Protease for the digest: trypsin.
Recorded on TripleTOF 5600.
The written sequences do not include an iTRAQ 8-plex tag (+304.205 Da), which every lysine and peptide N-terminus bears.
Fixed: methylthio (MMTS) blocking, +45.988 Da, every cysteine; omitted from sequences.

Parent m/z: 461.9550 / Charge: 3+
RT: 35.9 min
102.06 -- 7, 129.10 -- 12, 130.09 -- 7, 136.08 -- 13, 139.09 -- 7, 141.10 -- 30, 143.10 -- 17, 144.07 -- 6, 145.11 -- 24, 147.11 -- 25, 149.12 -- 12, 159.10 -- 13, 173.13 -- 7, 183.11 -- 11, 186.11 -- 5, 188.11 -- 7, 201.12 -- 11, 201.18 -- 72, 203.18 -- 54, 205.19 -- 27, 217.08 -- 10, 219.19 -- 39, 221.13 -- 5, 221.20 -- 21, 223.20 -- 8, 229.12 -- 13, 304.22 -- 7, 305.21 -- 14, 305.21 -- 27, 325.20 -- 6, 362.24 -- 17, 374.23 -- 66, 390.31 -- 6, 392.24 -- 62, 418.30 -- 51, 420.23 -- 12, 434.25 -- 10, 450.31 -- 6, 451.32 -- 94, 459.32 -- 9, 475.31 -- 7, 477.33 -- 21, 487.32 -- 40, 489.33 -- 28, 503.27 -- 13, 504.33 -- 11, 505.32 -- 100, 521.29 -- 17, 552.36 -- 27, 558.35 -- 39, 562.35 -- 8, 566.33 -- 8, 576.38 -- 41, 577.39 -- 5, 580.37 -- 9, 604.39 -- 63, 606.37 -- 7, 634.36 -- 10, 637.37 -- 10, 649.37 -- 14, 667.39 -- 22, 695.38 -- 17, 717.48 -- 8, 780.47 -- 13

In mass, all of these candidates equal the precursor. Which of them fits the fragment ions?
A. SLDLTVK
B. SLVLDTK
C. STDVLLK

Candidate B. Matched b and y ions by option: 3 for A, 8 for B and 2 for C.

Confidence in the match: good
Marked peaks: 305.21 [tag ion], 325.20 [y3-H2O++], 392.24 [b1], 451.32 [y1], 477.33 [a2], 487.32 [b2-H2O], 505.32 [b2], 552.36 [y2], 604.39 [b3], 649.37 [y3-H2O], 667.39 [y3], 717.48 [b4], 780.47 [y4]